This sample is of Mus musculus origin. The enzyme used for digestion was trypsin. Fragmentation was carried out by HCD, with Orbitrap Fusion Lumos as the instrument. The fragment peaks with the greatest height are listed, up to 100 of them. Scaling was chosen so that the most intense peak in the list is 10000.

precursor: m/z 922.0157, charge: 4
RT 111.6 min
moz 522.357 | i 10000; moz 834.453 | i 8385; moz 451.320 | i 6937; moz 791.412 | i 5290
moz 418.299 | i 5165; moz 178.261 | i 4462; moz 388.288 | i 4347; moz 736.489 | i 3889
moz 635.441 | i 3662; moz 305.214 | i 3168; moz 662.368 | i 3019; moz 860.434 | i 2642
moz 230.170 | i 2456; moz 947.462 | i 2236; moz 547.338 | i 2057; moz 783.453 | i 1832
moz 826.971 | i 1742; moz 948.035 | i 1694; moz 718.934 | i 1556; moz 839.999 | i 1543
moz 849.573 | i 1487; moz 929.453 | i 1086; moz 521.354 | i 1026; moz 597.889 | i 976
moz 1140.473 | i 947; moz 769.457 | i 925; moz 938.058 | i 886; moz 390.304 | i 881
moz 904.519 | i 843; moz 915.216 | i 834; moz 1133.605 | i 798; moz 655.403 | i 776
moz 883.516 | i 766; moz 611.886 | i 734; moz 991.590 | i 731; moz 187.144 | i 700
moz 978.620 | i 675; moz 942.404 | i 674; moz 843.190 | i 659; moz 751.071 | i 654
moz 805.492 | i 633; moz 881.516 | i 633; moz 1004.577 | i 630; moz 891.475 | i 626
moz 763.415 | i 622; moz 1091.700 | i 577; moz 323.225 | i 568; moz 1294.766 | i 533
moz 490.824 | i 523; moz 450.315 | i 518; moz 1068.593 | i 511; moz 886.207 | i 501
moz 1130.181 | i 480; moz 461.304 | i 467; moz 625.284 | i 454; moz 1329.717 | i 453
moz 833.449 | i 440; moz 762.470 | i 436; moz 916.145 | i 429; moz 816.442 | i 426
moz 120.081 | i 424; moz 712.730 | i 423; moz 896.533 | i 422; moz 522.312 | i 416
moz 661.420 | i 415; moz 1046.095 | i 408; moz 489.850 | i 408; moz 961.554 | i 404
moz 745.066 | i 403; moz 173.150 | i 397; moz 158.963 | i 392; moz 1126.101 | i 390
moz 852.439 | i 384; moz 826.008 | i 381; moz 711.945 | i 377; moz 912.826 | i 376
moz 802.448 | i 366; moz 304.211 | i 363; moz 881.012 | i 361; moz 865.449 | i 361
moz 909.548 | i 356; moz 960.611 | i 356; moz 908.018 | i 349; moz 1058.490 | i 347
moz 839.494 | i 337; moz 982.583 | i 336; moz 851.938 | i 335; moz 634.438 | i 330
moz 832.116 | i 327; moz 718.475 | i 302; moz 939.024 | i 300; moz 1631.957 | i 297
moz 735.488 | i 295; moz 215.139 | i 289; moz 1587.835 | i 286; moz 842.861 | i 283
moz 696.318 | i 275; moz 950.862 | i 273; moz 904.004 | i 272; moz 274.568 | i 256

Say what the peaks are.
y1 +K(tmtpro)	451.320
y2 +A	522.357
y3 +L	635.441
y4 +T	736.489
y5 +L	849.573
y6 +E	978.620
y7 +L	1091.700
y12²⁺	991.590
y13³⁺ +K(tmtpro)	805.492
y14³⁺ +L	843.190
y15³⁺ +E	886.207
y16³⁺ +S	915.216
b1 +(tmtpro)-L	418.299
b2 +E	547.338
b3 +D	662.368
b4 +E	791.412
b5 +C(triox)	942.404
b9²⁺	852.439
b10²⁺ +K(tmtpro)	1068.593
b10³⁺	712.730
b11²⁺ +D	1126.101
b11³⁺	751.071
b14³⁺ +IDD	865.449
y4-H2O	718.475
y6-H2O	960.611
y12-H2O²⁺	982.583
b7-H2O	1140.473
a1	390.304
a4	763.415
int(LT-CO)	187.144
int(LT)	215.139
int(K(tmtpro)DI)	661.420
int(SELK(tmtpro))	762.470
intact tag	305.214

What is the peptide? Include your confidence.
(tmtpro)-LEDEC(triox)SELK(tmtpro)K(tmtpro)DIDDLELTLAK(tmtpro) (prob. 90%)

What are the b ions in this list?
b1, b2, b3, b4, b5, b9, b10, b11 and b14.

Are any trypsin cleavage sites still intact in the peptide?
Total missed: 2 (after K9 and K10).

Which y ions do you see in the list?
y1, y2, y3, y4, y5, y6, y7, y12, y13, y14, y15 and y16.